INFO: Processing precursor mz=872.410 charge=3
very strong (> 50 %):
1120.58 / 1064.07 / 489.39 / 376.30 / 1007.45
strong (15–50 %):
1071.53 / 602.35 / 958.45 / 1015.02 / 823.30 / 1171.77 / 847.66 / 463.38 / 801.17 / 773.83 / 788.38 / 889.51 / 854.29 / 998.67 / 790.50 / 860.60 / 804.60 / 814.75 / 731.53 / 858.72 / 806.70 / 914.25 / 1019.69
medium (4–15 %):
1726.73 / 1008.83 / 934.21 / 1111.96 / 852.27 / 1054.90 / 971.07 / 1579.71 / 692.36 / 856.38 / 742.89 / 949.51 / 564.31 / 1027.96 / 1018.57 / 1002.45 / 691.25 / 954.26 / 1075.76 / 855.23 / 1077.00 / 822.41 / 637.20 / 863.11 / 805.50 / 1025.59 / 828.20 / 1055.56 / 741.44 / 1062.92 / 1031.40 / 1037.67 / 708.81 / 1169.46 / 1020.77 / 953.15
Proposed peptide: (+229.16)-VYLSDS(+79.97)DNNS(+79.97)LETGEILK(+229.16) - speculative; (+229.16)-VYLS(+79.97)DS(+79.97)DNNSLETGEILK(+229.16) - speculative; (+229.16)-VY(+79.97)LS(+79.97)DSDNNSLETGEILK(+229.16) - speculative; (+229.16)-VYLS(+79.97)DSDNNS(+79.97)LETGEILK(+229.16) - speculative
Protein: Bromodomain and WD repeat-containing protein 1 (BRWD1, Q9NSI6)
Residues: 1602-1619
Organism: Homo sapiens
Observed mass: 2614.208 Da
Ions assigned (top candidate): y1 (376.30), y2 (489.39), y3 (602.35), b4 (692.36), y4 (731.53), b10²⁺ (742.89), y5 (788.38), b12-H3PO4²⁺ (814.75), y6 (889.51), b13²⁺ (914.25), b15-H3PO4²⁺ (958.45), b15-H2O²⁺ (998.67), b15²⁺ (1007.45), b16-H3PO4²⁺ (1015.02), y7 (1018.57), b16-H2O²⁺ (1054.90), y16²⁺ (1062.92), b16²⁺ (1064.07), b17-H3PO4²⁺ or b7-H2O (1071.53), b17²⁺ (1120.58), b11-H2O (1579.71), b12 (1726.73)

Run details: Biological source: Homo sapiens. Sample conditions: strain: HEK293T; material: cells; extract: phosphopeptide enrichment (Fe-NTA); fraction: 4. Enzyme: trypsin. Acquisition details: instrument Orbitrap Fusion Lumos, fragmentation CID. MS2 resolution: low (0.5 m/z tolerance).